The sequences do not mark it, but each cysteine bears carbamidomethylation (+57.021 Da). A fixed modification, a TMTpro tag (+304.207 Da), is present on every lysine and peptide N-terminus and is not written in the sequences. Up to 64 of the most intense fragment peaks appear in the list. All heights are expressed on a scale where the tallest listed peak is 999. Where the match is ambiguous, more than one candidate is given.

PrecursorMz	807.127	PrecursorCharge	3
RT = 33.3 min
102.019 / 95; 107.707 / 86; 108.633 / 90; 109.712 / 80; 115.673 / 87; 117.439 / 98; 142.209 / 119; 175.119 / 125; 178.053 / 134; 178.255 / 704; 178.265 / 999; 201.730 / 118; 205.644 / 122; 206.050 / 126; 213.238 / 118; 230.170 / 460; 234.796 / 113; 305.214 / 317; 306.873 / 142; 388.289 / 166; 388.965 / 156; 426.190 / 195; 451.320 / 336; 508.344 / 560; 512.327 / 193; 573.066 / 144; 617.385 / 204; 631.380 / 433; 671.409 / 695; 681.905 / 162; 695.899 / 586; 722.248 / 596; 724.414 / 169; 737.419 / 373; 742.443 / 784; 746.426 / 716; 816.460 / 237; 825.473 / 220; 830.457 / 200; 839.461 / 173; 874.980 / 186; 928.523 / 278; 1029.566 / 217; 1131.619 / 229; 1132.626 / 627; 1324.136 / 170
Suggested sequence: QKASTHETWAYGK
Estimated confidence: 0.99
Next best: -
Formula: C91[13C]21H174N22[15N]6O30 | Monoisotopic mass: 2418.3477 Da | Backbone bonds with an ion: 8 of 12 | Protein: Alpha-actinin-2 (Actn2, Q9JI91)
Explained peaks:
305.214: whole tag
451.320: y1
508.344: y2
512.327: b4²⁺
631.380: b6²⁺
671.409: y3
695.899: b7²⁺
737.419: b8-H2O²⁺
742.443: y4
746.426: b8²⁺
830.457: b9-H2O²⁺
839.461: b9²⁺
874.980: b10²⁺
928.523: y5
1029.566: y6

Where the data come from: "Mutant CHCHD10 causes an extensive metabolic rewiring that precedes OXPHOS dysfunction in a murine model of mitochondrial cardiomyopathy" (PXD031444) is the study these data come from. The sample analysed here came from Mus musculus. The sample: material: heart. For digestion, trypsin was used. Mass spectrometer Orbitrap Fusion Lumos, fragmentation HCD.